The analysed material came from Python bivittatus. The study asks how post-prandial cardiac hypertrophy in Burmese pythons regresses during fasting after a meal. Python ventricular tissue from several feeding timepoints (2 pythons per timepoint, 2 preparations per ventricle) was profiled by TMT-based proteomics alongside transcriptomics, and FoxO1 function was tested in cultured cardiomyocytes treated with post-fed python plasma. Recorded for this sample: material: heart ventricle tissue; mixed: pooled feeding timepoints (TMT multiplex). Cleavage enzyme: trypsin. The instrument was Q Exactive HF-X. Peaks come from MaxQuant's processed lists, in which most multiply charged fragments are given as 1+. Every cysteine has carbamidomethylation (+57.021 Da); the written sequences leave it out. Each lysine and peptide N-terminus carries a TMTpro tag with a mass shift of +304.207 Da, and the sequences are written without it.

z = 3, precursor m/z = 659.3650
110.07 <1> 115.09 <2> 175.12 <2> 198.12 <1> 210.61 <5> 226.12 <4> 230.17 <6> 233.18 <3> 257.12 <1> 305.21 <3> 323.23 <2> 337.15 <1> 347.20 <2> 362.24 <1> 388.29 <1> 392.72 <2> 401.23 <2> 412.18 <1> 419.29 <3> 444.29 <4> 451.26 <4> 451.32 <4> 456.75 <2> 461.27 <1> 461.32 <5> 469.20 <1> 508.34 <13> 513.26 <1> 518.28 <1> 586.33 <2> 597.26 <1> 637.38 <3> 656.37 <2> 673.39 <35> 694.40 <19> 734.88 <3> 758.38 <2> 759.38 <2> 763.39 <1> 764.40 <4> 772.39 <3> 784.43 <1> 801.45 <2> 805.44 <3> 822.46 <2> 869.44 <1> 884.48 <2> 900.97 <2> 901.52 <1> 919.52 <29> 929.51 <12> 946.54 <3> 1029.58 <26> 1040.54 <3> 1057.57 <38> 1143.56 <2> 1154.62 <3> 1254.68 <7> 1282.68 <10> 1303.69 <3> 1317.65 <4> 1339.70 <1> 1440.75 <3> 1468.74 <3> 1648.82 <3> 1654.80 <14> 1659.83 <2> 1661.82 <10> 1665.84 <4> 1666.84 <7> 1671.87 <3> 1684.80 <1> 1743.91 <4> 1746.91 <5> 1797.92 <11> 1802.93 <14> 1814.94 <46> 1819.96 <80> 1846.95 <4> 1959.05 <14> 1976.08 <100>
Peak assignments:
  451.32 y1
  508.34 y2
  637.38 y3
  694.40 y4
  822.46 y5
  919.52 y6
  1303.69 y9
  461.32 b1
  673.39 b3
  801.45 b4
  401.23 b4^2+
  929.51 b5
  1057.57 b6
  1154.62 b7
  1282.68 b8
  1339.70 b9
  1468.74 b10
  734.88 b10^2+
  763.39 b11^2+
  805.44 y5-17
  656.37 b3-17
  784.43 b4-17
  392.72 b4-17^2+
  456.75 b5-17^2+
  1040.54 b6-17
  1029.58 a6
  1254.68 a8
  1440.75 a10
  1976.08 precursor
  412.18 int PQGE
  469.20 int PDQQ
  597.26 int PDQQQ
  305.21 tag ion
What it could be:
1. RPDQQQPQGEGK - 0.99
Modified residues: only the fixed ones
Elemental formula: C71[13C]14H140N22[15N]4O27
Calculated mass: 1975.0732 Da
Mass error: -0.0 ppm
Share of listed intensity explained: 54%
Backbone bonds with an ion: 10 of 11
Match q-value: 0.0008
Neutral mass: 1975.073 Da
Residues whose order the peaks leave open: P2-D3